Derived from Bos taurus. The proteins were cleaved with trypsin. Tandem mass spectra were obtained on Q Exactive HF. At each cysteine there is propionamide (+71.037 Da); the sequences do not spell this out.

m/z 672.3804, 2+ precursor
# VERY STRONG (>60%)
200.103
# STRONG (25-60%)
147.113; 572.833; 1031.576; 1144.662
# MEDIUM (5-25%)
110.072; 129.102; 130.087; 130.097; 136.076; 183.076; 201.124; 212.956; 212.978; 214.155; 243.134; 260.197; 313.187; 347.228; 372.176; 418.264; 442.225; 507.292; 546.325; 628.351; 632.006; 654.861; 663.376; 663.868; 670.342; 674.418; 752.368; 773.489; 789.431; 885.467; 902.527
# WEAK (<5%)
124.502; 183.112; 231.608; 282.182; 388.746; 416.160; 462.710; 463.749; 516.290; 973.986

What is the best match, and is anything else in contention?
AQLEEVKQASIK 0.99

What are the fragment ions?
- 147.113: y1+ +K
- 260.197: y2+ +I
- 347.228: y3+ +S
- 418.264: y4+ +A
- 546.325: y5+ +Q
- 674.418: y6+ +K
- 773.489: y7+ +V
- 902.527: y8+ +E
- 1031.576: y9+ +E
- 516.290: y9++
- 1144.662: y10+ +L
- 572.833: y10++
- 200.103: b2+ +AQ
- 313.187: b3+ +L
- 442.225: b4+ +E
- 670.342: b6+ +EV
- 463.749: b8++ +KQ
- 129.102: y1-H2O+
- 130.087: y1-NH3+
- 507.292: y9-H2O++
- 628.351: y11-NH3++
- 183.076: b2-NH3+
- 663.376: prec-H2O++
- 663.868: prec-NH3++
- 183.112: internal-SI-H2O
- 201.124: internal-SI
- 243.134: internal-LE
- 372.176: internal-LEE

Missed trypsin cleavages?
The number of missed sites is 1: after K7.

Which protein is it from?
ATP synthase peripheral stalk subunit b, mitochondrial (ATP5PB, P13619), residues 133 to 144 (not unique: other genes encoding it, 1).

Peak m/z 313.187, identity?
The peak at m/z 313.187 is the ion b3+, which here means the first 3 residues (AQL), charge 1+.